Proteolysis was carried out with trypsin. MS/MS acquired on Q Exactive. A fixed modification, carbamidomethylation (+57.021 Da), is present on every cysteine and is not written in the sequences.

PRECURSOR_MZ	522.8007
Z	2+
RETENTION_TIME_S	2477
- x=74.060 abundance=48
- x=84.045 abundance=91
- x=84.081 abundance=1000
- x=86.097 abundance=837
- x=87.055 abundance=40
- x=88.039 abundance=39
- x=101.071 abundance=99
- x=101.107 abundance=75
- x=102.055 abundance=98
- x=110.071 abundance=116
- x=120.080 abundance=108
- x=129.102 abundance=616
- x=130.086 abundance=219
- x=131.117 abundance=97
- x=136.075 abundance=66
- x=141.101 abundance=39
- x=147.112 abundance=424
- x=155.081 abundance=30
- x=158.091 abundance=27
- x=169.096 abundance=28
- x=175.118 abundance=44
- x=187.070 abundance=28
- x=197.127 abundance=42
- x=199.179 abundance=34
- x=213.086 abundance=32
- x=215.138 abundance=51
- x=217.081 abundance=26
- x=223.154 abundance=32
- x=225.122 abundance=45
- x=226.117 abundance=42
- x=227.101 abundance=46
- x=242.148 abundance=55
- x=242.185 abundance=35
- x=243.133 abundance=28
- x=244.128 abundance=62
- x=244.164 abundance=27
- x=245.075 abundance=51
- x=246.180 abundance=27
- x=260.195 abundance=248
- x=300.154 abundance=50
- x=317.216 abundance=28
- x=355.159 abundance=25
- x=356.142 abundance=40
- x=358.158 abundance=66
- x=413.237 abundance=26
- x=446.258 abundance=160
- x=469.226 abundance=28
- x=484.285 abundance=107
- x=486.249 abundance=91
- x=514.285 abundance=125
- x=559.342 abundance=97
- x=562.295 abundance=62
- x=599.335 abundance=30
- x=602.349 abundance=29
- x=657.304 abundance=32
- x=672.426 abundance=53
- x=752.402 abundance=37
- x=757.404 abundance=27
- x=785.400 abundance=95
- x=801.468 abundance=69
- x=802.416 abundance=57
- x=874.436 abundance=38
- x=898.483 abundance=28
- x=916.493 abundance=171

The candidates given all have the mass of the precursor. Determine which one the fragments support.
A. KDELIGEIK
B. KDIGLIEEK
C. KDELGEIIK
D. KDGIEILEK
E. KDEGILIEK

Candidate A.

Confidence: 0.99
Fragment ions:
84.045  E-H2O immonium
84.081  K-NH3 immonium
86.097  L/I immonium
88.039  D immonium
101.107  a1
102.055  E immonium
129.102  y1-H2O
130.086  y1-NH3
147.112  y1
187.070  GE internal
215.138  EL-CO internal
217.081  DE-CO internal
225.122  EL-H2O internal
226.117  b2-H2O
227.101  b2-NH3
242.185  y2-H2O
243.133  EL internal
244.128  b2
245.075  DE internal
260.195  y2
300.154  IGE internal
355.159  b3-H2O
356.142  b3-NH3
358.158  DEL internal
413.237  ELIG internal
446.258  y4
469.226  b4-NH3
486.249  b4
514.285  precursor-NH3 2+
559.342  y5
599.335  b5
672.426  y6
757.404  a7
785.400  b7
801.468  y7
898.483  b8
916.493  y8